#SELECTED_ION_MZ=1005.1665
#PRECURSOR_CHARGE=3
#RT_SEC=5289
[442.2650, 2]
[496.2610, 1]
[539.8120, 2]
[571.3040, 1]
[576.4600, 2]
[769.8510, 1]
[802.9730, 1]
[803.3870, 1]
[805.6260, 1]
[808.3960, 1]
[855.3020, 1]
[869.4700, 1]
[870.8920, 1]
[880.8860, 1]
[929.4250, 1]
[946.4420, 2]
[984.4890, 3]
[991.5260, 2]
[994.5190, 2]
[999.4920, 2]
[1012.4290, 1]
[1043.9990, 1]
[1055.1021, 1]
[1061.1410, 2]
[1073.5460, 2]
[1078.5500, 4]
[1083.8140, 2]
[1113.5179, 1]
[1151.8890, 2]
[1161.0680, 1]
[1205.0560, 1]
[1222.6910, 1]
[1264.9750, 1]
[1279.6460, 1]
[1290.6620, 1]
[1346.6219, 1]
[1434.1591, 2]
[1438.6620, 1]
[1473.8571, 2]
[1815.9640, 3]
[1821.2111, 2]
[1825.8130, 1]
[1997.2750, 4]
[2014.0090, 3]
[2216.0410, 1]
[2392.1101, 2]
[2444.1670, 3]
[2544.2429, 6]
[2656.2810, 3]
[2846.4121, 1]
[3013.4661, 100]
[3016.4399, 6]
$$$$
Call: VADALTNAVAHVDDM(+15.99)PNALSALSDLHAHK selected as M+1
Match confidence: possible
Could also be: VADALTN(+0.98)AVAHVDDM(+15.99)PNALSALSDLHAHK, unlikely
Either deamidation, or the instrument picked a heavier isotope.
Fragment annotation under the best match:
mz,ion
991.53,y9
496.26,y9^2
1078.55,y10
1044.00,y19^2
2656.28,y25
571.30,b6

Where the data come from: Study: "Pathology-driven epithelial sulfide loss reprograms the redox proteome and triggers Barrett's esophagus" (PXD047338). Source species: Homo sapiens. Experimental condition: material: esophageal biopsy. Proteolysis: trypsin. Tandem mass spectra were obtained on timsTOF Pro 2.